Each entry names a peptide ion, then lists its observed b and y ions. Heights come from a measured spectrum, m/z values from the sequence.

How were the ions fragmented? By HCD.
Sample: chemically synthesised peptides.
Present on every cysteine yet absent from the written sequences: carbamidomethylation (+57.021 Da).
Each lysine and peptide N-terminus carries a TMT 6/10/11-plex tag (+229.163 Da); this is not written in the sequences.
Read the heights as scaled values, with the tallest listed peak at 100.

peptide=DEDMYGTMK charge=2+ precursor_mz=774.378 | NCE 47
345.197=35 [b1]|376.276=15 [y1]|474.240=18 [b2]|507.316=7 [y2]|589.267=100 [b3]|608.364=3 [y3]|
665.385=5 [y4]|720.307=13 [b4]|828.449=3 [y5]|883.370=5 [b5]|940.392=6 [b6]

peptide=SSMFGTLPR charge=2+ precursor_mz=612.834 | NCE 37
175.119=74 [y1]|272.172=26 [y2]|317.202=15 [b1]|385.256=5 [y3]|404.234=16 [b2]|535.275=36 [b3]|
543.325=11 [y5]|682.343=24 [b4]|690.393=14 [y6]|739.365=49 [b5]|821.434=14 [y7]|840.412=100 [b6]|
908.466=30 [y8]|953.496=39 [b7]|1050.549=30 [b8]

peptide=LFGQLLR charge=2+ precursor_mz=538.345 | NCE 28
175.119=100 [y1]|288.203=6 [y2]|343.254=42 [b1]|490.323=14 [b2]|586.367=10 [y5]|675.403=54 [b4]|
733.436=50 [y6]|788.487=86 [b5]|901.571=58 [b6]

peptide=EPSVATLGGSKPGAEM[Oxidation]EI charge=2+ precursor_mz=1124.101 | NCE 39
261.145=1 [y2]|359.213=100 [b1]|408.180=1 [y3]|456.266=7 [b2]|543.298=24 [b3]|642.366=24 [b4]|
713.403=24 [b5]|743.438=21 [b11++]|762.334=12 [y7]|814.451=19 [b6]|820.475=4 [b13++]|855.993=8 [b14++]|
920.514=9 [b15++]|927.535=10 [b7]|984.556=8 [b8]|1041.578=6 [b9]|1119.592=2 [y8]|1320.667=3 [y11]|
1433.751=2 [y12]|1485.868=4 [b11]|1888.989=1 [y17]

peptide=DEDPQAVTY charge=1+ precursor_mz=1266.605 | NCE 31
345.197=6 [b1]|474.240=8 [b2]|589.267=100 [b3]|678.346=2 [y6]|686.319=3 [b4]|814.378=22 [b5]|
885.415=37 [b6]|984.484=22 [b7]|1085.531=7 [b8]

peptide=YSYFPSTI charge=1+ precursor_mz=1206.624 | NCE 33
233.150=3 [y2]|320.182=2 [y3]|393.234=29 [b1]|417.234=14 [y4]|480.266=53 [b2]|564.303=6 [y5]|
643.329=100 [b3]|790.397=90 [b4]|887.450=4 [b5]|974.482=7 [b6]|1075.530=4 [b7]

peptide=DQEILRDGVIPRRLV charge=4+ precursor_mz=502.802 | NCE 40
118.086=3 [y1]|231.170=3 [y2]|320.716=7 [y5++]|345.197=43 [b1]|377.258=3 [y6++]|387.271=9 [y3]|
394.247=3 [y10+++]|431.942=4 [y11+++]|455.303=81 [y8++]|469.637=28 [y12+++]|473.256=59 [b2]|492.787=12 [b6++]|
512.817=22 [y9++]|550.301=38 [b7++]|555.337=28 [y14+++]|578.812=96 [b8++]|593.346=6 [b13+++]|602.298=97 [b3]|
628.346=100 [b9++]|640.425=9 [y5]|684.888=10 [b10++]|715.382=20 [b4]|828.466=4 [b5]|1156.616=1 [b8]

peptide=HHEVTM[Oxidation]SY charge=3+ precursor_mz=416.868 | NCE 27
182.081=100 [y1]|184.118=19 [b1++]|252.648=12 [b2++]|269.113=41 [y2]|317.169=77 [b3++]|366.703=62 [b4++]|
367.229=70 [b1]|417.227=93 [b5++]|490.745=51 [b6++]|504.288=21 [b2]|534.261=38 [b7++]|633.331=32 [b3]|
732.399=30 [b4]|833.447=5 [b5]